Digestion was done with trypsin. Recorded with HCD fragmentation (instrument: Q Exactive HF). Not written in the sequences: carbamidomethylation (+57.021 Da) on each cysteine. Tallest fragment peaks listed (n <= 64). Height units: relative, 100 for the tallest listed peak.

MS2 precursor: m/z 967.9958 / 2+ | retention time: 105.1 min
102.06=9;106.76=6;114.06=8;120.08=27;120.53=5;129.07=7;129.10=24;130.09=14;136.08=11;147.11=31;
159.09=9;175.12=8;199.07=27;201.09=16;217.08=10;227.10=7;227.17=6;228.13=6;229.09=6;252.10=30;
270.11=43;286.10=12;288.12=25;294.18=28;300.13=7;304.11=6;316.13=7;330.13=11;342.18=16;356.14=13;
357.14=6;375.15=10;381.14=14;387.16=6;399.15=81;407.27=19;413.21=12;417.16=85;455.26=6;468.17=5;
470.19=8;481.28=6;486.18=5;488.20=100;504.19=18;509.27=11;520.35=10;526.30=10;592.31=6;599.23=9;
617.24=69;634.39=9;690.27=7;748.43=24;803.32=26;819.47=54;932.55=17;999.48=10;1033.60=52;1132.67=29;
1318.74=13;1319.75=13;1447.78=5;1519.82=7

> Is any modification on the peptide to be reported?
Yes. Present: acetylation on the N-terminus.

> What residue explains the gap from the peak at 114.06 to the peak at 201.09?
The observed gap, 87.03, agrees with the residue mass of serine (S), 87.03.

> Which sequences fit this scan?
[+42.0106]-ASSEAEWVTIANNLLFK
Estimated confidence: confident

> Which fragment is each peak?
102.06 = imm(E), 114.06 = b1, 120.08 = imm(F), 129.10 = y1-H2O, 130.09 = y1-NH3, 147.11 = y1, 159.09 = imm(W), 199.07 = int. SE-H2O, 201.09 = b2, 217.08 = int. SE, 227.17 = int. LL, 228.13 = int. NL, 229.09 = int. NN, 270.11 = b3-H2O, 286.10 = int. SSE-H2O, 288.12 = b3, 294.18 = y2, 300.13 = int. ANN, 304.11 = int. SSE, 316.13 = int. EW, 330.13 = int. EAE, 342.18 = int. NNL, 375.15 = int. SSEA, 387.16 = int. AEW, 399.15 = b4-H2O, 407.27 = y3, 413.21 = int. IANN, 417.16 = b4, 455.26 = int. NNLL, 470.19 = b5-H2O, 488.20 = b5, 520.35 = y4, 599.23 = b6-H2O, 617.24 = b6, 634.39 = y5, 748.43 = y6, 803.32 = b7, 819.47 = y7, 932.55 = y8, 1033.60 = y9, 1132.67 = y10, 1318.74 = y11, 1319.75 = y11 13C, 1447.78 = y12

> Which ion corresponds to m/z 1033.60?
That peak, m/z 1033.60, is y9: the last 9 residues (TIANNLLFK), charge 1+.

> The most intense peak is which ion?
m/z: 488.20 | Ion: b5 | Description: the first 5 residues (ASSEA), charge 1+